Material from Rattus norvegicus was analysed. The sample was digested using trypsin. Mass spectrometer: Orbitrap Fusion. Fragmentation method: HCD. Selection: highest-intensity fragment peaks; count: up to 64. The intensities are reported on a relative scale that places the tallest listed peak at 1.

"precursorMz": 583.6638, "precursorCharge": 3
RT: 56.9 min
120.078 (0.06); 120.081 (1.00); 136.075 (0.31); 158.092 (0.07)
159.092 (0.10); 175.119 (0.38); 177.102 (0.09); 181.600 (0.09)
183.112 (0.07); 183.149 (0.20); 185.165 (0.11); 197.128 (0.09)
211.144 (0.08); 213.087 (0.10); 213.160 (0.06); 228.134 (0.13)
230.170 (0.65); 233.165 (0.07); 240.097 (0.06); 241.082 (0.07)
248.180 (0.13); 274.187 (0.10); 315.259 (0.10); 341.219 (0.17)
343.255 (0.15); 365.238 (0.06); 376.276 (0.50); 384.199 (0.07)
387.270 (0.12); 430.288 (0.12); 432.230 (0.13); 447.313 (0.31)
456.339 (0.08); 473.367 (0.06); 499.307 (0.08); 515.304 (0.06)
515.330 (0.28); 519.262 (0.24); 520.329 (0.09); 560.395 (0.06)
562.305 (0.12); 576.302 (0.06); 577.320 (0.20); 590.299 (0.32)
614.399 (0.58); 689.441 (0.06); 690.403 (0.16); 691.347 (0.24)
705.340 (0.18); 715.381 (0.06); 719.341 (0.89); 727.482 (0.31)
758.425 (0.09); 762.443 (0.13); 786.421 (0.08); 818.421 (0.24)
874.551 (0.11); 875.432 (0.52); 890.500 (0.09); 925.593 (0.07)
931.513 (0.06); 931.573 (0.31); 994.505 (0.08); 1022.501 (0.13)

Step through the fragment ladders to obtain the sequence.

Precursor m/z 583.6638 at 3+ works out to 1747.970 Da neutral mass.

y ladder, read from the C-terminal end, beginning with water plus a proton (19.018):
y1 175.119: +156.101 = R
y2 274.187: +99.068 = V
y3 387.270: +113.083 = L/I
y4 515.330: +128.060 = Q
y5 614.399: +99.069 = V
y6 727.482: +113.083 = L/I
y7 874.551: +147.069 = F
y8 931.573: +57.022 = G
From the final y ion to the full peptide (MH+): 817.40 = a gap, not read here

Reading the b ions from the N-terminus, with a proton (1.007) as the start:
b2 432.230: +431.223 = possibly A + M, or D + S, after taking off the terminal +229.16 (order not shown)
b3 519.262: +87.032 = S
b4 590.299: +71.037 = A
b5 719.341: +129.042 = E
b? 875.432: +156.091 = possibly R, or G + V (order not shown)
b? 1022.501: +147.069 = F

Joining the ladders at b 719.341 and y 931.573: 99.07 = V

That gives [431.223]SAEVGFLVQLVR; these steps do not settle the rest. Leu and Ile weigh the same, so both are written L.

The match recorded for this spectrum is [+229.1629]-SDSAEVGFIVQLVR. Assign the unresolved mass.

431.223 Da is [+229.1629]-SD, whose residues add up to 431.222.
Whole peptide: calculated 1747.967 Da, measured 1747.970.

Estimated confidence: high
Annotation:
175.12,y1
274.19,y2
387.27,y3
515.33,y4
614.40,y5
727.48,y6
874.55,y7
931.57,y8
432.23,b2
519.26,b3
590.30,b4
719.34,b5
875.43,b7
1022.50,b8
158.09,y1-NH3
562.31,a4
691.35,a5
994.51,a8
185.17,int(IV-CO)
213.16,int(IV)
228.13,int(VQ)
341.22,int(IVQ)
120.08,immonium F
230.17,tag ion